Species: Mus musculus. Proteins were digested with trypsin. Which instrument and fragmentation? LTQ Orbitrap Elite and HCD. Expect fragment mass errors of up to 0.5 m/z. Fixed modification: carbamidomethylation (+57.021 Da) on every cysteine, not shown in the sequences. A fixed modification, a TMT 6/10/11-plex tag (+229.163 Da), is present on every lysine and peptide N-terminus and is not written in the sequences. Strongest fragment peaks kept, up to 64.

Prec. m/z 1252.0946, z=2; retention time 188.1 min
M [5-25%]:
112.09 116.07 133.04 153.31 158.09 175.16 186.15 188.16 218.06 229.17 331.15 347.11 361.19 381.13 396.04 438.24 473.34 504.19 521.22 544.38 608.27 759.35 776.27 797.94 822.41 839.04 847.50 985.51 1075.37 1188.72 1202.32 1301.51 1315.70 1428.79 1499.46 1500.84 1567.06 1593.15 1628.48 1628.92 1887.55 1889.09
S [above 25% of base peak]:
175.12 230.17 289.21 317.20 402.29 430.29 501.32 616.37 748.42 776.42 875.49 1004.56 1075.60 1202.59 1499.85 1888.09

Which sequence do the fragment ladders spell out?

The precursor ion at m/z 1252.0946 carries charge 2+, so its neutral mass is 2502.175 Da.

The y ladder begins at 19.018 (water plus a proton) and is read from the C-terminus:
y1 175.12: +156.10 = R
y? 361.19: +186.07 = a gap that could be W, or A + D, or E + G, or S + V
y? 521.22: +160.03 = C(+57.02)
y? 608.27: +87.05 = S
y? 822.41: +214.14 = a gap that could be D + V, or L/I + T
y? 985.51: +163.10 = Y
y? 1202.59: +217.08 = a gap that could be C(+57.02) + G
y? 1315.70: +113.11 = L/I
y? 1428.79: +113.09 = L/I
y? 1499.85: +71.06 = A
y? 1628.92: +129.07 = E
y? 1888.09: +259.17 = a gap that could be C(+57.02) + V, or M + Q
From the last y ion to the intact peptide (MH+): 615.09 = a gap that this step does not resolve

b ions, from the N-terminus, starting at a proton (1.007):
b1 317.20: +316.19 = S with the terminal +229.16
b2 430.29: +113.09 = L/I
b3 501.32: +71.03 = A
b4 616.37: +115.05 = D
b5 776.42: +160.05 = C(+57.02)
b6 875.49: +99.07 = V
b7 1004.56: +129.07 = E
b8 1075.60: +71.04 = A
b9 1188.72: +113.12 = L/I

Together the steps give SLADCVEALL<217.08>Y<214.14>SC<186.07>R, with each open stretch written as its mass. L = Leu or Ile.

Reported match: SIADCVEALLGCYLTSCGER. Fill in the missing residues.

GC(cam) weighs 217.052, for the gap of 217.08.
LT weighs 214.132, for the gap of 214.14.
GE weighs 186.064, for the gap of 186.07.
Total: 2502.176 Da calculated, 2502.175 Da from the precursor.

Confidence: 0.99
Fragment assignments: 158.09 (y1-NH3), 175.12 (y1), 289.21 (a1), 317.20 (b1), 361.19 (y3), 402.29 (a2), 430.29 (b2), 473.34 (a3), 501.32 (b3), 504.19 (y4-NH3), 521.22 (y4), 608.27 (y5), 616.37 (b4), 748.42 (a5), 759.35 (b5-NH3), 776.42 (b5), 822.41 (y7), 847.50 (a6), 875.49 (b6), 985.51 (y8), 1004.56 (b7), 1075.60 (b8), 1188.72 (b9), 1202.59 (y10), 1315.70 (y11), 1428.79 (y12), 1499.85 (y13), 1500.84 (y13 M+1), 1628.92 (y14), 1888.09 (y16), 1889.09 (y16 M+1)